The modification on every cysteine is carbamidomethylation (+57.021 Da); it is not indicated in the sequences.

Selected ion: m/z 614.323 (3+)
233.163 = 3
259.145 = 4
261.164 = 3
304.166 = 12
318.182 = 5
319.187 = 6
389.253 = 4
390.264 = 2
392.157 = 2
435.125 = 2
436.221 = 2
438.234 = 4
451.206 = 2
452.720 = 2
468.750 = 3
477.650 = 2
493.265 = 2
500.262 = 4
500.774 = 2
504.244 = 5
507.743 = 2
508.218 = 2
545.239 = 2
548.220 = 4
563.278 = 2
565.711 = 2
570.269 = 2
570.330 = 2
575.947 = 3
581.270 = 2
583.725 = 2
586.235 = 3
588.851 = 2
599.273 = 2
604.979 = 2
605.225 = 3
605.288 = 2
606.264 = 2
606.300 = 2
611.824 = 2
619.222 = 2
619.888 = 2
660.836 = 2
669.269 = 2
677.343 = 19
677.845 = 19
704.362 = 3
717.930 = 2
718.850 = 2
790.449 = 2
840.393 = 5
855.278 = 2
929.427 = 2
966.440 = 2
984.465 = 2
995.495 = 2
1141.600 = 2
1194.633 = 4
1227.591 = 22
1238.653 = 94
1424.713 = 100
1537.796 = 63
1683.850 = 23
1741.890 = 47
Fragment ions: nothing assigned
Interpretation: unidentified

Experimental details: Species of origin: Akkermansia muciniphila ATCC BAA-835. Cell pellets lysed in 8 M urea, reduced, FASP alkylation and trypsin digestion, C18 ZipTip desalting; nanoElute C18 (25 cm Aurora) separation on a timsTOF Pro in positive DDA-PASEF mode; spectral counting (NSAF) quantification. Sample details: strain: ATCC BAA-835; treatment: monoculture; medium: BHI base medium; material: cell pellet; time: 24 h. Proteins were digested with trypsin. Data were collected on timsTOF Pro.